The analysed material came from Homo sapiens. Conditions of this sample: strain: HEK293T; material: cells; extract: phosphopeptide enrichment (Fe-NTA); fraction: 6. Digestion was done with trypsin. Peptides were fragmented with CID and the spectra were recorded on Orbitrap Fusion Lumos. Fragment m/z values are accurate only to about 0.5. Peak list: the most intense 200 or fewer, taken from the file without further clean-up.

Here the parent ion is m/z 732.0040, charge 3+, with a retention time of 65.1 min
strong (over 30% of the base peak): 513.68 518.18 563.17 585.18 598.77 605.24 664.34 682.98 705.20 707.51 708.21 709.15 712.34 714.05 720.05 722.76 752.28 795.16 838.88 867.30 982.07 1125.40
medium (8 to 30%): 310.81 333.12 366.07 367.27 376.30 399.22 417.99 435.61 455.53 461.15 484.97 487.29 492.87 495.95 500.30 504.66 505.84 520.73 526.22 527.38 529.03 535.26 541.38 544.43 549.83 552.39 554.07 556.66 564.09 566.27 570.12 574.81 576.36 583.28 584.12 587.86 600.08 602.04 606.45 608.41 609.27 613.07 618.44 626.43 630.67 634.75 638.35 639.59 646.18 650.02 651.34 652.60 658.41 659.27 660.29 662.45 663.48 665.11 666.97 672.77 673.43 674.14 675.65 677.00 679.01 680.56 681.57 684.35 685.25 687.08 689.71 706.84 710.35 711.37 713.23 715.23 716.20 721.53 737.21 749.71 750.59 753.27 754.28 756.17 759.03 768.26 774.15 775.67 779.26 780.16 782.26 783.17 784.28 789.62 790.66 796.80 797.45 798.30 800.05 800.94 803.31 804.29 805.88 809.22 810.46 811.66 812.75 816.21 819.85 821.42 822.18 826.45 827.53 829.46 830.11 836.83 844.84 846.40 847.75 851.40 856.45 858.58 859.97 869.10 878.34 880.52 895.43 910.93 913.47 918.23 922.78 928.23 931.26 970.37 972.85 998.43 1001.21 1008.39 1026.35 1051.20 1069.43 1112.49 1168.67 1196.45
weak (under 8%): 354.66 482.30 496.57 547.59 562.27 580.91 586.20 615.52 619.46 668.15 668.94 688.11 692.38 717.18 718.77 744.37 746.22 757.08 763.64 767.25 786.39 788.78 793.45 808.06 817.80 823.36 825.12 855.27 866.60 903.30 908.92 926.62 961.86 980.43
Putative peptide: (+229.16)-SVS(+79.97)ENSLVAMDFSGQTGR [tentative]; alternatively (+229.16)-S(+79.97)VSENSLVAMDFSGQTGR [speculative]
The doubt is over which residue is modified.
Measured neutral mass: 2192.990 Da
Peak assignments under the best match: 333.12 = y3, 461.15 = y4, 518.18 = y5, 605.24 = y6, 752.28 = y7, 867.30 = y8, 1069.43 = y10, 535.26 = y10(2+), 585.18 = y11(2+), 583.28 = b3, 712.34 = b4, 1026.35 = b7, 1125.40 = b8, 1196.45 = b9, 598.77 = b9(2+), 664.34 = b10(2+), 795.16 = b12(2+), 838.88 = b13(2+), 982.07 = b16(2+), 1008.39 = b7-H2O, 746.22 = b12-H3PO4(2+), 786.39 = b12-H2O(2+), 998.43 = y9 or a7, 713.23 = b4 M+1, 753.27 = y7 M+1